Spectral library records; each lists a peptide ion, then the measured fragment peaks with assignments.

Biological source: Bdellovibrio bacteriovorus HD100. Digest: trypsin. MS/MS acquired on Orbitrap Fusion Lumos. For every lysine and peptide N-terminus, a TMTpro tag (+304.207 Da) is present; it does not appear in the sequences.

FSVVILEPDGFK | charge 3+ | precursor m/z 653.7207
215.139 / 0.06, 226.822 / 0.58, 227.175 / 0.04, 243.386 / 0.04, 284.124 / 0.09
286.139 / 0.05, 305.214 / 0.04 <whole tag>, 310.139 / 0.24, 318.206 / 0.27, 323.225 / 0.14
329.696 / 0.04, 333.422 / 0.03, 343.230 / 0.04, 355.196 / 0.06, 381.175 / 0.20
404.283 / 0.16, 425.769 / 0.04, 434.246 / 0.07 <y5++>, 451.319 / 0.43 <y1+>, 452.249 / 0.05
475.319 / 0.46, 480.244 / 0.07, 484.790 / 0.05, 538.351 / 0.31, 539.312 / 0.06 <b2+>
560.409 / 0.05, 561.330 / 0.11, 564.405 / 0.04, 567.310 / 0.08, 587.400 / 0.05
588.403 / 1.00, 620.365 / 0.06, 635.403 / 0.43, 638.383 / 0.29 <b3+>, 655.409 / 0.12 <y3+>
658.383 / 0.11, 680.393 / 0.06, 727.381 / 0.04, 737.450 / 0.52 <b4+>, 757.454 / 0.06
758.443 / 0.05, 770.435 / 0.12 <y4+>, 793.462 / 0.06, 827.464 / 0.04, 827.956 / 0.06
836.962 / 0.06, 850.534 / 0.26 <b5+>, 861.461 / 0.06, 867.487 / 0.19 <y5+>, 897.405 / 0.04
897.543 / 0.05, 963.623 / 0.04 <b6+>, 968.575 / 0.12, 1018.503 / 0.06, 1067.644 / 0.05
1080.591 / 0.07
Confidence: 0.99

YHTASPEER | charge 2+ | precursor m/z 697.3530
226.813 / 0.58, 226.829 / 1.00, 243.324 / 0.16, 243.351 / 0.16, 276.216 / 0.39
301.133 / 0.13, 304.161 / 0.54 <y2+>, 305.215 / 0.14 <whole tag>, 348.774 / 0.15, 376.289 / 0.14
385.969 / 0.13, 449.268 / 0.50, 449.380 / 0.14, 468.277 / 0.54 <b1+>, 520.311 / 0.12
530.257 / 0.27 <y4+>, 605.334 / 0.15 <b2+>, 608.308 / 0.71, 617.283 / 0.13 <y5+>, 618.092 / 0.13
621.317 / 0.28, 631.352 / 0.14, 688.848 / 0.17 <precursor-NH3++>, 745.280 / 0.21, 777.410 / 0.18
789.374 / 0.28 <y7+>, 846.447 / 0.23 <b5-H2O+>, 864.458 / 0.18 <b5+>, 926.434 / 0.41 <y8+>, 1155.903 / 0.17
1219.566 / 0.19, 1221.567 / 0.18, 1232.563 / 0.91, 1234.562 / 0.76, 1235.569 / 0.85
1238.580 / 0.95
Confidence: 0.99

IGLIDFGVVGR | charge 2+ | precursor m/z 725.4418
226.812 / 0.08, 226.829 / 0.14, 230.170 / 0.11, 233.181 / 0.04, 238.118 / 0.10
256.129 / 0.08, 305.214 / 0.14 <whole tag>, 314.182 / 0.06 <y3-NH3+>, 327.203 / 0.04, 331.208 / 0.05 <y3+>
376.252 / 0.07, 390.303 / 0.14 <a1+>, 418.299 / 0.25 <b1+>, 432.270 / 0.05, 433.275 / 0.05
451.320 / 0.17, 475.319 / 0.08 <b2+>, 487.298 / 0.05 <y5+>, 508.342 / 0.65, 546.358 / 0.05
547.362 / 0.05, 560.410 / 0.04 <a3+>, 588.402 / 0.13 <b3+>, 607.412 / 0.09, 634.367 / 1.00 <y6+>
664.431 / 0.13, 665.435 / 0.17, 728.410 / 0.09, 728.912 / 0.12, 732.425 / 0.26
733.424 / 0.31, 787.946 / 0.13, 801.444 / 0.16, 801.944 / 0.29, 802.447 / 0.34
816.514 / 0.31 <b5+>, 858.487 / 0.22, 858.988 / 0.32, 918.526 / 0.07, 932.022 / 0.13
932.521 / 0.19, 975.565 / 0.05 <y9+>, 983.554 / 0.05, 989.567 / 0.05, 1017.568 / 0.06
1020.605 / 0.13 <b7+>, 1032.582 / 0.31 <y10+>, 1101.620 / 0.04, 1102.626 / 0.05, 1103.627 / 0.07
1104.629 / 0.07, 1119.675 / 0.07 <b8+>, 1130.620 / 0.04, 1131.619 / 0.06, 1145.661 / 0.06
1217.715 / 0.09, 1271.720 / 0.08, 1288.738 / 0.43, 1290.739 / 0.41, 1293.755 / 0.34
1294.755 / 0.39, 1301.731 / 0.05, 1319.745 / 0.05, 1323.754 / 0.04
Confidence: 0.99

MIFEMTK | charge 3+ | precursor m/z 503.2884
120.080 / 0.28 <imm F>, 149.044 / 0.14, 167.055 / 0.26, 221.084 / 0.04, 226.810 / 0.03
226.825 / 0.29, 230.170 / 0.04, 233.097 / 0.02 <int MT>, 239.094 / 0.11, 249.123 / 0.02 <int FE-CO>
277.118 / 0.05 <int FE>, 281.050 / 0.14, 299.061 / 1.00, 305.214 / 0.08 <whole tag>, 326.966 / 0.02
341.018 / 0.04, 344.975 / 0.37, 345.224 / 0.02, 359.027 / 0.23, 376.287 / 0.02
388.287 / 0.04, 388.718 / 0.02, 399.004 / 0.02, 404.281 / 0.10, 408.257 / 0.07 <a1+>
413.070 / 0.04, 415.036 / 0.38, 418.300 / 0.02, 436.254 / 0.45 <b1+>, 451.319 / 0.46 <y1+>
452.282 / 0.03, 521.342 / 0.06 <a2+>, 549.338 / 0.63 <b2+>, 552.366 / 0.39 <y2+>, 562.353 / 0.05
566.327 / 0.03, 580.363 / 0.03, 665.397 / 0.05 <y3-H2O+>, 667.374 / 0.06, 668.410 / 0.06 <a3+>
683.405 / 0.09 <y3+>, 695.401 / 0.02, 696.406 / 0.25 <b3+>, 718.029 / 0.02, 727.429 / 0.03
731.349 / 0.02, 745.373 / 0.02, 794.440 / 0.04 <y4-H2O+>, 797.454 / 0.07 <a4+>, 812.447 / 0.02 <y4+>
824.457 / 0.02, 825.449 / 0.33 <b4+>
Confidence: 0.99

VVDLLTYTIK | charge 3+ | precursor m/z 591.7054
136.075 / 0.32 <imm Y>, 202.086 / 0.01, 215.139 / 0.05 <int LT>, 226.810 / 0.02, 226.825 / 0.13
230.170 / 0.03, 233.179 / 0.02, 237.123 / 0.17 <int TY-CO>, 247.108 / 0.04 <int TY-H2O>, 265.118 / 0.09 <int TY>
282.705 / 0.02 <y2++>, 305.214 / 0.05 <whole tag>, 309.693 / 0.02, 310.212 / 0.03, 332.196 / 0.02
348.155 / 0.10 <int TYT-H2O>, 366.166 / 0.03 <int TYT>, 366.235 / 0.06, 376.289 / 0.04 <a1+>, 388.288 / 0.02
404.282 / 0.20 <b1+>, 405.756 / 0.03 <y4-H2O++>, 422.775 / 0.03, 450.324 / 0.04, 451.320 / 0.91 <y1+>
464.295 / 0.11, 473.300 / 0.13, 503.351 / 0.11 <b2+>, 531.828 / 0.06, 546.396 / 0.01 <y2-H2O+>
563.401 / 0.02, 564.403 / 0.49 <y2+>, 587.345 / 0.02, 588.403 / 0.02, 596.350 / 0.02
617.375 / 0.06, 618.378 / 0.97 <b3+>, 623.368 / 0.03, 647.440 / 0.01 <y3-H2O+>, 664.448 / 0.02
665.451 / 0.40 <y3+>, 675.436 / 0.02, 703.467 / 0.07 <a4+>, 716.460 / 0.05, 730.460 / 0.05
731.461 / 1.00 <b4+>, 736.453 / 0.02, 745.421 / 0.01, 810.499 / 0.04 <y4-H2O+>, 816.557 / 0.03
827.516 / 0.01, 828.513 / 0.14 <y4+>, 829.536 / 0.03, 844.545 / 0.37 <b5+>, 901.576 / 0.03
911.553 / 0.02 <y5-H2O+>, 926.583 / 0.01, 927.582 / 0.30 <b6-H2O+>, 929.560 / 0.07 <y5+>, 945.593 / 0.13 <b6+>
1191.696 / 0.04 <b8-H2O+>
Confidence: 0.99